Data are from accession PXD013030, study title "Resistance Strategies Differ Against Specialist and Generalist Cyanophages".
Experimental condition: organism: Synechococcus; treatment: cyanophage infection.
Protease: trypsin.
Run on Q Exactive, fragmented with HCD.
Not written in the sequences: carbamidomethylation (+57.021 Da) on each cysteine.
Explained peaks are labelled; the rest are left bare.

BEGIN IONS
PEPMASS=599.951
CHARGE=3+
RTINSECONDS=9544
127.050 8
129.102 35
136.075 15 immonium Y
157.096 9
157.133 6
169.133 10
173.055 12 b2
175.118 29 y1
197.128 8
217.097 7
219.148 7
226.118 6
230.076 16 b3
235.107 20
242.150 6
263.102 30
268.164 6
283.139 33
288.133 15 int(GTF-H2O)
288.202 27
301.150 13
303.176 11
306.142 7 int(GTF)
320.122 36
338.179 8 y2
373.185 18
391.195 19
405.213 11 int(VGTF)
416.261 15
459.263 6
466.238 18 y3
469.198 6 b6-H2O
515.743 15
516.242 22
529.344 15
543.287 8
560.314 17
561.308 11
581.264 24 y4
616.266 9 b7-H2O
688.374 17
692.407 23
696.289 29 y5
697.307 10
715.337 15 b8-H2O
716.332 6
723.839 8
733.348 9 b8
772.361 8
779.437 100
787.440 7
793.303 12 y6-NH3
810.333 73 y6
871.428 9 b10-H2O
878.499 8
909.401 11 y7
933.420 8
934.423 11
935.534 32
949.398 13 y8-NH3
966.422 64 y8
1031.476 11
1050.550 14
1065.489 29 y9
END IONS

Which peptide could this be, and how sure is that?
GDGVGTFVVGVNDDQYR, 0.99

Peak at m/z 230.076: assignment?
The ion b3 accounts for m/z 230.076: the first 3 residues (GDG), charge 1+.

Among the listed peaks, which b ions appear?
b2, b3 and b8.

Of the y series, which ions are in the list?
y1, y2, y3, y4, y5, y6, y7, y8 and y9.